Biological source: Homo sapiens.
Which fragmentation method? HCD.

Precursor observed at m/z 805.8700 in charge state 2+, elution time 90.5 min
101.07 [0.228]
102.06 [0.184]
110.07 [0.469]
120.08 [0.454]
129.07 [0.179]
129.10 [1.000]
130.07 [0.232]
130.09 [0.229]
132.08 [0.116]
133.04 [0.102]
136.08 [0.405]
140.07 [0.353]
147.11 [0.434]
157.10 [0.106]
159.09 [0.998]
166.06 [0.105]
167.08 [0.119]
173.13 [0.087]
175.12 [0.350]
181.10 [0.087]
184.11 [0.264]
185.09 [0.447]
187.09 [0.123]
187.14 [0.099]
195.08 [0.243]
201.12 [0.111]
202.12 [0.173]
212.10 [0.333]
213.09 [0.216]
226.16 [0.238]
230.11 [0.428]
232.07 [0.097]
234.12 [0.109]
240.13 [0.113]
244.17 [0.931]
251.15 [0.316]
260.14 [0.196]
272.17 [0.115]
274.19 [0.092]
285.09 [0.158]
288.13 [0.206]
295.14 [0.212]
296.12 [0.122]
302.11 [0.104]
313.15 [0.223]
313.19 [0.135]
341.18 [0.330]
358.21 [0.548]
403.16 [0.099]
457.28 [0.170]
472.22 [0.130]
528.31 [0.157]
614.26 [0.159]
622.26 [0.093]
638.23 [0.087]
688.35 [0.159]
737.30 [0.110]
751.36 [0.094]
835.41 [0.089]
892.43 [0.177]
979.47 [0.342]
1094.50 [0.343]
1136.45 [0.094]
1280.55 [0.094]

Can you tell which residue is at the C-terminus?
Residue: lysine (K).

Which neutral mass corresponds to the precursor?
(m/z − 1.00728) × 2 = 1609.725 Da.

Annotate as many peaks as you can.
129.10 y1-H2O, 159.09 W immonium, 244.17 y2, 358.21 y3, 120.08 F immonium, 147.11 y1, 230.11 b2, 1094.50 y10, 979.47 y9, 212.10 b2-H2O, 341.18 y3-NH3, 226.16 y2-H2O, 130.09 y1-NH3, 101.07 a1, 313.15 b3-H2O, 213.09 b2-NH3, 288.13 int. TW, 260.14 int. TW-CO, 892.43 y8, 202.12 a2, 457.28 y4, 614.26 b5-H2O, 688.35 y6, 528.31 y5, 302.11 int. WD, 133.04 C(cam) immonium, 403.16 int. TWD, 232.07 int. C[Carbamidomethyl]A, 1136.45 b10-H2O, 835.41 y7

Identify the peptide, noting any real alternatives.
QTTWDSGFC[Carbamidomethyl]AVNPK, very strong, 99%

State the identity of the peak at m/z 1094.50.
m/z 1094.50 is assigned as y10, that is, the last 10 residues (DSGFCAVNPK), charge 1+.

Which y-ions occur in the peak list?
y1, y2, y3, y4, y5, y6, y7, y8, y9 and y10.

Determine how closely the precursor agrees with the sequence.
By calculation the m/z is 805.8670, which means an error of +3.7 ppm.